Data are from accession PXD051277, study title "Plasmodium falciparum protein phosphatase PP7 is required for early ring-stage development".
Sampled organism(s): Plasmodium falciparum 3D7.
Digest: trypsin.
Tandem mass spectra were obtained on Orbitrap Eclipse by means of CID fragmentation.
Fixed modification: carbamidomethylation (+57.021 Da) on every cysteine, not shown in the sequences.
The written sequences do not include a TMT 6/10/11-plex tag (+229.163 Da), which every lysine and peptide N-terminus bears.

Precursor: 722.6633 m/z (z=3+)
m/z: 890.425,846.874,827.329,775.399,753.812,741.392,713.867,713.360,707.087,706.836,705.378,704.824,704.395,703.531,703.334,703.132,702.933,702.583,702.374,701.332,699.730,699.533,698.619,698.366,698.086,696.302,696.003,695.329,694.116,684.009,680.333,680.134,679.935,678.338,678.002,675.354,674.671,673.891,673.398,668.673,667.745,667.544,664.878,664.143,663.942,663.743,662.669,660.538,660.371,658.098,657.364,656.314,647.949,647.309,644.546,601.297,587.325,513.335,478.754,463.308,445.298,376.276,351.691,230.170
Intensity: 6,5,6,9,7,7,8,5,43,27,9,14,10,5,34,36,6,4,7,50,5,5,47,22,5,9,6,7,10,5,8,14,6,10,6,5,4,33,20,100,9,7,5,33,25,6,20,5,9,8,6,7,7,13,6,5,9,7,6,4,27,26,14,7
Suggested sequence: NRSDS[Phospho]MYLDDM[Oxidation]HK, 0.90
Modifications: phosphorylation on S5 and oxidation on M11 | Calculated monoisotopic mass: 2164.9688 Da | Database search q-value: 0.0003 | Protein match: phosphoinositide 5-phosphatase (PF3D7_0705500, Q8IC15) | Protein positions: 1832-1844
Ions assigned:
230.17	cleaved tag
351.69	b4²⁺
376.28	y1
513.34	y2
647.31	b9-H3PO4²⁺
660.37	y3
696.30	b9²⁺
701.33	prec-CH4SO³⁺
702.37	b4
704.82	b10-H3PO4²⁺
753.81	b10²⁺
775.40	y4
827.33	b11²⁺
846.87	b12-H3PO4²⁺
890.43	y5